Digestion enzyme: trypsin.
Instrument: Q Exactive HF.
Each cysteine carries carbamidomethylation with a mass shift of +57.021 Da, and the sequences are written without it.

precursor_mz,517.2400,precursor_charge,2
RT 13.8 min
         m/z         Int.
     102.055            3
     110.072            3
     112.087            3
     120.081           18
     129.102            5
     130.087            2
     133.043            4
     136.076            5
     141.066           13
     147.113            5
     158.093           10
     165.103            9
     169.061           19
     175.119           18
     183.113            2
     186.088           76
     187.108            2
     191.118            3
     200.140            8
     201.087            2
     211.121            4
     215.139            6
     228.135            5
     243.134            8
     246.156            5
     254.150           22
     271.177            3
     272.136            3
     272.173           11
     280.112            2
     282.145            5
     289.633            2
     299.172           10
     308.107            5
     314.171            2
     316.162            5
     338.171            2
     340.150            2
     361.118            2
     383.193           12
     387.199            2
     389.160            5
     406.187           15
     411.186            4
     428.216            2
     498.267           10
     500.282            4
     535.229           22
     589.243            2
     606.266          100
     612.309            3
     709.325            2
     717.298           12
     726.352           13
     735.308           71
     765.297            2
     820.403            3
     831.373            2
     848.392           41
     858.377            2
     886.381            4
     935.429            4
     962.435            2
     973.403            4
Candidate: ANLEAECAR
Confidence: firm
Monoisotopic mass: 1032.4658 Da | Error: -0.4 ppm | Matched intensity: 71%
Explained peaks:
mz,ion
102.055,Imm-E
112.087,Imm-R-NH3
133.043,Imm-C(cam)
158.093,a2
169.061,b2-NH3
175.119,y1
186.088,b2
200.140,int(NL-CO)
201.087,int(EA)
215.139,int(LE-CO)
228.135,int(NL)
243.134,int(LE)
246.156,y2
271.177,a3
282.145,b3-NH3
299.172,b3
314.171,int(LEA)
361.118,int(AEC)
389.160,y3-NH3
406.187,y3
411.186,b4-NH3
428.216,b4
535.229,y4
589.243,y5-NH3
606.266,y5
717.298,y6-H2O
735.308,y6
831.373,y7-NH3
848.392,y7
962.435,y8